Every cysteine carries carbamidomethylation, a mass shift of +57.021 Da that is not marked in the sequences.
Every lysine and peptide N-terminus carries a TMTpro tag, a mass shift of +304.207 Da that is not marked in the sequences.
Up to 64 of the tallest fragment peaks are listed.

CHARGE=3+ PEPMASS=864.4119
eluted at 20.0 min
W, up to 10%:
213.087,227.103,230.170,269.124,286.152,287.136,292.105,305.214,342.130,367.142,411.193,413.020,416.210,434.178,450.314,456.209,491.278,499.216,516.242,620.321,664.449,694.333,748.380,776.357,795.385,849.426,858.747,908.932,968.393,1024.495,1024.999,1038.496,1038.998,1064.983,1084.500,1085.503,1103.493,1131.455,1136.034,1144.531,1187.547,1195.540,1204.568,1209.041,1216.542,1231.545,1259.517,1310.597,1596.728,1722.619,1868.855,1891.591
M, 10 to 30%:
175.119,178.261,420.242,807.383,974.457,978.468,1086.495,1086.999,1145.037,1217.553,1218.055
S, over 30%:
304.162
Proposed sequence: DAEQTEPEQREPTPYPDER (99%)
Mods: only the fixed ones
Molecular formula: C103[13C]7H168N28[15N]2O42
Monoisotopic mass: 2590.2108 Da
Share of listed intensity explained: 62%
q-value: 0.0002
Source protein: Microtubule-associated protein 1A (Map1a, Q9QYR6)
Neutral mass: 2590.214 Da
Fragment annotation: 175.119 y1, 304.162 y2, 516.242 y4, 776.357 y6, 974.457 y8, 1103.493 y9, 694.333 y11 2+, 807.383 y13 2+, 1086.495 y18 2+, 420.242 b1, 491.278 b2, 620.321 b3, 748.380 b4, 849.426 b5, 978.468 b6, 1204.568 b8, 1038.496 b15 2+, 1144.531 b17 2+, 286.152 y2-H2O, 287.136 y2-NH3, 499.216 y4-NH3, 1596.728 y13-NH3, 1187.547 b8-NH3, 213.087 internal-PD, 227.103 internal-EP, 342.130 internal-PDE, 456.209 internal-QTEP, 305.214 intact tag, 1038.998 b15 2+ isotope, 1086.999 y18 2+ isotope

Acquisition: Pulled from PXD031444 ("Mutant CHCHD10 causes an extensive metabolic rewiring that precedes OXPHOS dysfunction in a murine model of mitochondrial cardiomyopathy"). Origin (species): Mus musculus. Sample conditions: material: heart. Proteins were subjected to digestion with trypsin. Fragmentation was carried out by HCD, with Orbitrap Fusion Lumos as the instrument.